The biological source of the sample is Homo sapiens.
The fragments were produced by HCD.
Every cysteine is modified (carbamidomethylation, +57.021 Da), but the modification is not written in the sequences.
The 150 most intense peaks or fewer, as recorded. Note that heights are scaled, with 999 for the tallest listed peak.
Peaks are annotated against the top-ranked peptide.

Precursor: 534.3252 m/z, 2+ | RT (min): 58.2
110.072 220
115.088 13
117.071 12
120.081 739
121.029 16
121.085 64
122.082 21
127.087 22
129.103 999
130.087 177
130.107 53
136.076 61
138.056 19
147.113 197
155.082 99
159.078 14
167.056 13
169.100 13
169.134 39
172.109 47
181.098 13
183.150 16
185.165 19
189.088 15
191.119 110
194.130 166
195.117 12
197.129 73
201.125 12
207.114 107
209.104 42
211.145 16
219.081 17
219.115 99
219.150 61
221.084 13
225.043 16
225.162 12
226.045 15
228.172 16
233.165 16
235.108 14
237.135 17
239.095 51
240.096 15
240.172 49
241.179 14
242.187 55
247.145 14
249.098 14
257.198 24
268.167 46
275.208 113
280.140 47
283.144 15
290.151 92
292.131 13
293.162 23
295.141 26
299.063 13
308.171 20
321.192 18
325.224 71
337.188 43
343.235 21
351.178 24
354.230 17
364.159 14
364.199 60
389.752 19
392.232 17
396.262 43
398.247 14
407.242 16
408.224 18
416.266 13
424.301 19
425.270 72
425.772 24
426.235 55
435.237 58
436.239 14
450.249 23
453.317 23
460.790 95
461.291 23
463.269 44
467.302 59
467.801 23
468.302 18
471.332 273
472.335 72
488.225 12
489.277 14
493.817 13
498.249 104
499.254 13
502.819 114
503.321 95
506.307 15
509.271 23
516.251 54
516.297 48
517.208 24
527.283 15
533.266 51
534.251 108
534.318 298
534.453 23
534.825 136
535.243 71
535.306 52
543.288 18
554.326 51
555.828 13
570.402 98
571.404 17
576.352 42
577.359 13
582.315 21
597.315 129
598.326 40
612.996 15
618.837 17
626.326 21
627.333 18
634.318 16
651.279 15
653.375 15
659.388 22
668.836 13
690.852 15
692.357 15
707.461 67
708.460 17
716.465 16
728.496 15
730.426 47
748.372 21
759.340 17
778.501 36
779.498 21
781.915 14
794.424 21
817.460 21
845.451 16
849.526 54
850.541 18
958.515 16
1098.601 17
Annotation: 147.113 y1 +K, 275.208 y2 +K, 471.332 y4 +PV, 570.402 y5 +V, 707.461 y6 +H, 354.230 y6(2+), 778.501 y7 +A, 389.752 y7(2+), 849.526 y8 +A, 425.270 y8(2+), 460.790 y9(2+) +A, 219.115 b2 +FA, 290.151 b3 +A, 498.249 b5 +AH, 597.315 b6 +V, 129.103 y1-18, 130.087 y1-17, 257.198 y2-18, 453.317 y4-18, 191.119 a2, 169.134 int. VP-28, 197.129 int. VP, 209.104 int. AH, 228.172 int. VK, 237.135 int. HV, 280.140 int. AAH, 308.171 int. AHV, 325.224 int. PVK, 351.178 int. AAAH, 110.072 imm H, 120.081 imm F, 121.085 imm F+i, 130.107 y1-18+i, 425.772 y8(2+)+i, 461.291 y9(2+)+i, 472.335 y4+i, 499.254 b5+i, 571.404 y5+i, 708.460 y6+i, 779.498 y7+i
First choice: FAAAHVPVKK
Estimated probability: 99%
Molecular formula: C51H82N14O11
Theoretical neutral mass: 1066.6287 Da
Error: +6.6 ppm
Matched intensity: 55%
From protein: Ectonucleoside triphosphate diphosphohydrolase 7 (ENTPD7, Q9NQZ7)
Residues: 154-163
Neutral mass: 1066.636 Da